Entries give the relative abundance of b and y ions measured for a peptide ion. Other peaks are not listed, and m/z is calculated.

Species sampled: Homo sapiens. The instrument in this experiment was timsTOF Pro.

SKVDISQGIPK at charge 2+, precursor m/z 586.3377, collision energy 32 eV
```text
- mz 216.134, rel_int 76.4, id b2
- mz 244.166, rel_int 100.0, id y2
- mz 315.203, rel_int 70.8, id b3
- mz 414.271, rel_int 20.8, id y4
- mz 430.230, rel_int 85.8, id b4
- mz 542.330, rel_int 20.8, id y5
- mz 543.314, rel_int 36.8, id b5
- mz 629.362, rel_int 41.5, id y6
- mz 630.346, rel_int 42.5, id b6
- mz 742.446, rel_int 44.3, id y7
- mz 815.426, rel_int 54.7, id b8
- mz 857.473, rel_int 57.6, id y8
- mz 928.510, rel_int 52.8, id b9
- mz 956.541, rel_int 45.3, id y9
```

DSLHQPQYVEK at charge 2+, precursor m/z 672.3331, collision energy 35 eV
```text
- mz 276.155, rel_int 100.0, id y2
- mz 375.224, rel_int 82.1, id y3
- mz 453.209, rel_int 41.1, id b4
- mz 538.287, rel_int 87.4, id y4
- mz 581.268, rel_int 52.6, id b5
- mz 666.346, rel_int 26.3, id y5
- mz 678.321, rel_int 22.1, id b6
- mz 763.398, rel_int 90.5, id y6
- mz 806.379, rel_int 37.9, id b7
- mz 891.457, rel_int 11.6, id y7
- mz 969.442, rel_int 81.1, id b8
- mz 1028.516, rel_int 73.7, id y8
- mz 1068.511, rel_int 22.1, id b9
```

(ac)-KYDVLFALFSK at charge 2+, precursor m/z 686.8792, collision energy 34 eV
```text
- mz 234.145, rel_int 79.4, id y2
- mz 334.176, rel_int 42.7, id b2
- mz 381.213, rel_int 57.4, id y3
- mz 449.203, rel_int 42.7, id b3
- mz 494.297, rel_int 47.1, id y4
- mz 548.271, rel_int 22.1, id b4
- mz 565.334, rel_int 100.0, id y5
- mz 661.356, rel_int 39.7, id b5
- mz 712.403, rel_int 70.6, id y6
- mz 808.424, rel_int 42.7, id b6
- mz 825.487, rel_int 44.8, id y7
- mz 879.461, rel_int 41.2, id b7
- mz 924.555, rel_int 55.1, id y8
- mz 992.545, rel_int 44.1, id b8
- mz 1039.582, rel_int 33.8, id y9
- mz 1139.614, rel_int 7.4, id b9
- mz 1202.646, rel_int 62.5, id y10
- mz 1226.646, rel_int 16.9, id b10
```

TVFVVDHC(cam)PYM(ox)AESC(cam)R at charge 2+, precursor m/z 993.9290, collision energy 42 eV
```text
- mz 335.150, rel_int 57.8, id y2
- mz 348.192, rel_int 39.5, id b3
- mz 422.182, rel_int 48.6, id y3
- mz 447.260, rel_int 100.0, id b4
- mz 546.329, rel_int 41.3, id b5
- mz 622.261, rel_int 20.2, id y5
- mz 661.356, rel_int 69.7, id b6
- mz 798.414, rel_int 49.5, id b7
- mz 932.360, rel_int 76.1, id y7
- mz 958.445, rel_int 36.7, id b8
- mz 1029.413, rel_int 49.5, id y8
- mz 1189.443, rel_int 50.4, id y9
- mz 1326.502, rel_int 82.6, id y10
- mz 1365.597, rel_int 9.2, id b11
- mz 1436.634, rel_int 56.0, id b12
- mz 1441.529, rel_int 27.5, id y11
- mz 1565.676, rel_int 9.2, id b13
```

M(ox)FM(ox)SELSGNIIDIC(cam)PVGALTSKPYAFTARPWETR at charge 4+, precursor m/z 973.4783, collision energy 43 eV
```text
- mz 276.167, rel_int 74.9, id y2
- mz 295.111, rel_int 39.0, id b2
- mz 442.146, rel_int 28.3, id b3
- mz 529.179, rel_int 23.9, id b4
- mz 582.301, rel_int 6.3, id y9(2+)
- mz 658.221, rel_int 40.9, id b5
- mz 699.352, rel_int 41.5, id y11(2+)
- mz 747.878, rel_int 29.6, id y12(2+)
- mz 771.305, rel_int 50.9, id b6
- mz 855.442, rel_int 24.5, id y14(2+)
- mz 858.337, rel_int 33.3, id b7
- mz 905.965, rel_int 39.0, id y15(2+)
- mz 915.359, rel_int 14.5, id b8
- mz 962.507, rel_int 42.1, id y16(2+)
- mz 998.026, rel_int 28.3, id y17(2+)
- mz 1026.537, rel_int 36.5, id y18(2+)
- mz 1029.402, rel_int 30.2, id b9
- mz 1076.071, rel_int 28.9, id y19(2+)
- mz 1124.597, rel_int 100.0, id y20(2+)
- mz 1142.486, rel_int 40.3, id b10
- mz 1163.596, rel_int 37.1, id y9
- mz 1204.613, rel_int 76.7, id y21(2+)
- mz 1234.633, rel_int 29.6, id y10
- mz 1255.570, rel_int 13.8, id b11
- mz 1261.155, rel_int 25.8, id y22(2+)
- mz 1318.668, rel_int 35.8, id y23(2+)
- mz 1375.210, rel_int 30.8, id y24(2+)
- mz 1488.774, rel_int 28.3, id y26(2+)
```

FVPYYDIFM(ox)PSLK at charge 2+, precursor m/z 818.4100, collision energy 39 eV
```text
- mz 247.144, rel_int 100.0, id b2
- mz 260.197, rel_int 98.3, id y2
- mz 344.197, rel_int 85.0, id b3
- mz 347.229, rel_int 75.0, id y3
- mz 444.282, rel_int 100.0, id y4
- mz 591.317, rel_int 75.0, id y5
- mz 738.385, rel_int 38.3, id y6
- mz 851.470, rel_int 95.0, id y7
- mz 966.496, rel_int 73.3, id y8
- mz 1129.560, rel_int 90.0, id y9
- mz 1292.623, rel_int 35.0, id y10
- mz 1389.676, rel_int 85.0, id y11
```

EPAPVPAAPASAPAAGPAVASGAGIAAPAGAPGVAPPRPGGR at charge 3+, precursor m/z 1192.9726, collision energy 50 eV
```text
- mz 227.103, rel_int 42.1, id b2
- mz 298.140, rel_int 31.0, id b3
- mz 386.215, rel_int 35.9, id y4
- mz 494.261, rel_int 100.0, id b5
- mz 530.804, rel_int 41.4, id y11(2+)
- mz 591.314, rel_int 9.7, id b6
- mz 594.833, rel_int 42.1, id y13(2+)
- mz 662.351, rel_int 35.2, id b7
- mz 678.878, rel_int 44.8, id y15(2+)
- mz 714.397, rel_int 42.7, id y16(2+)
- mz 733.388, rel_int 33.1, id b8
- mz 807.458, rel_int 7.6, id y8
- mz 988.510, rel_int 33.1, id b11
- mz 1111.611, rel_int 55.9, id y26(2+)
- mz 1175.641, rel_int 22.1, id y28(2+)
- mz 1259.686, rel_int 38.6, id y30(2+)
- mz 1259.697, rel_int 43.5, id y14
- mz 1338.720, rel_int 6.9, id y32(2+)
- mz 1422.765, rel_int 63.4, id y34(2+)
- mz 1458.284, rel_int 7.6, id y35(2+)
- mz 1542.328, rel_int 31.7, id y37(2+)
- mz 1640.389, rel_int 15.2, id y39(2+)
```

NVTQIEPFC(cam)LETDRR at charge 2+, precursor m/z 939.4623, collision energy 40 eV
```text
- mz 315.166, rel_int 64.0, id b3
- mz 331.220, rel_int 100.0, id y2
- mz 547.295, rel_int 38.4, id y4
- mz 556.309, rel_int 46.5, id b5
- mz 676.337, rel_int 53.5, id y5
- mz 685.352, rel_int 30.2, id b6
- mz 789.421, rel_int 54.6, id y6
- mz 929.473, rel_int 25.6, id b8
- mz 1193.573, rel_int 32.6, id y9
- mz 1202.587, rel_int 43.0, id b10
- mz 1547.705, rel_int 29.1, id b13
```